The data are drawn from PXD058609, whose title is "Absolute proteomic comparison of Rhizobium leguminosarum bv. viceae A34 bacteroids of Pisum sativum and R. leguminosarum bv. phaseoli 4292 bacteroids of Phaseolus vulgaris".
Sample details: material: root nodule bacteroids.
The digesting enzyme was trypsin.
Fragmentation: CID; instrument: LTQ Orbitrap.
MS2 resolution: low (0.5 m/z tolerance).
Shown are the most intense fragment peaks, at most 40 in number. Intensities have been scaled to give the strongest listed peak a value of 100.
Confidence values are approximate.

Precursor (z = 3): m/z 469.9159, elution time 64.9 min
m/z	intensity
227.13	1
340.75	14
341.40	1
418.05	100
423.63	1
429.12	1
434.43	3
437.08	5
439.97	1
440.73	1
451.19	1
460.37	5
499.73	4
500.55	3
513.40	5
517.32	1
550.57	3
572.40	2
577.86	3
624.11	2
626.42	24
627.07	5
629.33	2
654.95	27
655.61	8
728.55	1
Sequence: VGPEVMDYLTKR
Reliability: confident, 99%
Calculated mass: 1406.7228 Da
Bonds covered: 5 of 11
Annotated peaks:
227.13	1	?
340.75	14	y5^2+
341.40	1	?
418.05	100	y10^3+
423.63	1	?
429.12	1	?
434.43	3	?
437.08	5	?
439.97	1	?
440.73	1	?
451.19	1	?
460.37	5	?
499.73	4	?
500.55	3	?
513.40	5	y8^2+
517.32	1	?
550.57	3	?
572.40	2	?
577.86	3	y9^2+
624.11	2	?
626.42	24	y10^2+
627.07	5	?
629.33	2	?
654.95	27	y11^2+
655.61	8	?
728.55	1	?